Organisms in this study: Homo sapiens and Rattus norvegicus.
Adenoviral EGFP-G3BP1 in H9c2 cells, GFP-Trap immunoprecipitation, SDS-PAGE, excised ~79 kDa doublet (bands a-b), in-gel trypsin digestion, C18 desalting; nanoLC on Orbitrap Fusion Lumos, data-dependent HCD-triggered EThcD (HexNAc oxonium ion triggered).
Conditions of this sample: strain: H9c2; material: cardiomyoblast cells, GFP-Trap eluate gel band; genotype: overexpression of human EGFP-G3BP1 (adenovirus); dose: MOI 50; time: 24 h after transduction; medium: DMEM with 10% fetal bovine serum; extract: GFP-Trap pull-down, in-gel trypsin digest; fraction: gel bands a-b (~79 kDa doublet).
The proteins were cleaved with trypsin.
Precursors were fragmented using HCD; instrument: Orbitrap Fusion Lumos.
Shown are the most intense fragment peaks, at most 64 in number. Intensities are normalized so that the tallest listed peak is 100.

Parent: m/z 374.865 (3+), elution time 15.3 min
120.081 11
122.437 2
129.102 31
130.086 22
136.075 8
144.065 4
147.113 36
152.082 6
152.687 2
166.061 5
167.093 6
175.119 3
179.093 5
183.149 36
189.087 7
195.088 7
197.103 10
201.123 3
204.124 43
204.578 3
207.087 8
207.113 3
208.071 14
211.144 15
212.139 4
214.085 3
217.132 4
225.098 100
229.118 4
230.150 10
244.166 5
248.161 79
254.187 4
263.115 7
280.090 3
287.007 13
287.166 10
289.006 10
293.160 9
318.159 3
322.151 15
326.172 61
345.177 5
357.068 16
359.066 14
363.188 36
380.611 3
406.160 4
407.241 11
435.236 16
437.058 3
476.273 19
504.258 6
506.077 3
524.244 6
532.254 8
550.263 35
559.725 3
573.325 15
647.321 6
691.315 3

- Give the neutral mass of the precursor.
  Multiplying (m/z − 1.00728) by 3 gives a neutral mass of 1121.573 Da.

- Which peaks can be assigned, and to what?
  b_2+ (225.098), y_2+ (248.161), int. PLD (326.172), y_1+ (147.113), int. PL-CO (183.149), y_3+ (363.188), b_5+ (550.263), y_1-H2O+ (129.102), y_1-NH3+ (130.086), y_4+ (476.273), b_4+ (435.236), b_3+ (322.151), y_5+ (573.325), int. PL (211.144), a_4+ (407.241), a_2+ (197.103), y_5++ (287.166), y_2-H2O+ (230.150), b_5-H2O+ (532.254), b_2-H2O+ (207.087), b_6+ (647.321), y_3-H2O+ (345.177), int. LD (229.118), int. LD-CO (201.123)

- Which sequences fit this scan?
  SHPLDPIDTK (high)

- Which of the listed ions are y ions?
  y1, y2, y3, y4 and y5.